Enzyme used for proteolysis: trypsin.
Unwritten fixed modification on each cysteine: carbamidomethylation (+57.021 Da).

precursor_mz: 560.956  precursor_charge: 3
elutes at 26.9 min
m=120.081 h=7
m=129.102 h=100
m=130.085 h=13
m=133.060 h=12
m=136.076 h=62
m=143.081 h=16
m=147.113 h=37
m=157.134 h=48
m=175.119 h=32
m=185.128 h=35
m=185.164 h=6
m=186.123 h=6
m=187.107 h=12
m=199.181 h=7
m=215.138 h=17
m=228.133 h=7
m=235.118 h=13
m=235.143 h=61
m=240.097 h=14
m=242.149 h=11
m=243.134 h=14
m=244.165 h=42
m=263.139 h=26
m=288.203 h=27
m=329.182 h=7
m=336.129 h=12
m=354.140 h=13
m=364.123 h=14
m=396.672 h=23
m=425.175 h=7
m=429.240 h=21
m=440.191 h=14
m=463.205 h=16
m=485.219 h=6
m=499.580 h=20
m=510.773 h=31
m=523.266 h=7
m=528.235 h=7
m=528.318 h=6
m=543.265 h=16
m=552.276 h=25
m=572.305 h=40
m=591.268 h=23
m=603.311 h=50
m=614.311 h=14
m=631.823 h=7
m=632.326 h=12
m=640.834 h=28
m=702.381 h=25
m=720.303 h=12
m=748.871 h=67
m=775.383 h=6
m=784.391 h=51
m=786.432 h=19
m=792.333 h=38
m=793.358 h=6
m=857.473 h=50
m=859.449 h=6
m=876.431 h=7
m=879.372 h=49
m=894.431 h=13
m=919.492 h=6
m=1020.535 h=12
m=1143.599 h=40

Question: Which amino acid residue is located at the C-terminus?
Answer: Residue: arginine (R).

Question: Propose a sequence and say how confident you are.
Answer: LASEHPSEKVGEEIR
Confidence: 99%

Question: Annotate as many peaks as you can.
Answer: 175.119: y1 +R, 288.203: y2 +I, 603.311: y5 +GEE, 702.381: y6 +V, 1143.599: y10, 572.305: y10(2+), 640.834: y11(2+) +H, 748.871: y13(2+) +SE, 499.580: y13(3+), 784.391: y14(2+) +A, 523.266: y14(3+), 185.128: b2 +LA, 631.823: y11-18(2+), 632.326: y11-17(2+), 775.383: y14-18(2+), 157.134: a2, 244.165: a3, 336.129: SEH-18 internal, 354.140: SEH internal